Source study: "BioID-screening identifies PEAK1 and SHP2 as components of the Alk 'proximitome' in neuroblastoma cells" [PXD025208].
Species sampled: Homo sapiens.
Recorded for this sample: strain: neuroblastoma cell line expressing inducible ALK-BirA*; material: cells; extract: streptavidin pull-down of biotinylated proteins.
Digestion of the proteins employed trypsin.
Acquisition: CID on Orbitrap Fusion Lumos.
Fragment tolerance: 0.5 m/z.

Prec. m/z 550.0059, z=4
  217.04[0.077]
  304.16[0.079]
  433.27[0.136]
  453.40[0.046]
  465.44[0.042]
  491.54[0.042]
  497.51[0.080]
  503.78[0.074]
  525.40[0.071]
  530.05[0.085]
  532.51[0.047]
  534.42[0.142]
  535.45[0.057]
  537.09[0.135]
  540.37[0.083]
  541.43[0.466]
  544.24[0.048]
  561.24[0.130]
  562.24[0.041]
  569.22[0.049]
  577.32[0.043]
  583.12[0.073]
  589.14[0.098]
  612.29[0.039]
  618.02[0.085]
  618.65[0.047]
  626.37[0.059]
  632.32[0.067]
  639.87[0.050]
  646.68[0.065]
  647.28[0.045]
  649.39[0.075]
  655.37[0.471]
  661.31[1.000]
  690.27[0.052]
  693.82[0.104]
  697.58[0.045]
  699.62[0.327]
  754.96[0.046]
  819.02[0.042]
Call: TDEM[Oxidation]THK[TMTpro]ETNEQEER (good)
Mods: oxidation on M4 and a TMTpro tag on K7
Explained intensity: 45%
Backbone bonds with an ion: 8 of 14
Taxon: Homo sapiens
Stretches of unproven order: M4-E8, T9-N10, E14-R15
Matched peaks: 661.31 y13^3+; 699.62 y14^3+; 433.27 y3; 561.24 y4; 589.14 b12^3+; 618.02 y12^3+; 304.16 y2; 217.04 b2; 690.27 y5; 544.24 y4-NH3; 453.40 y7^2+; 819.02 b11^2+; 562.24 y4 isotope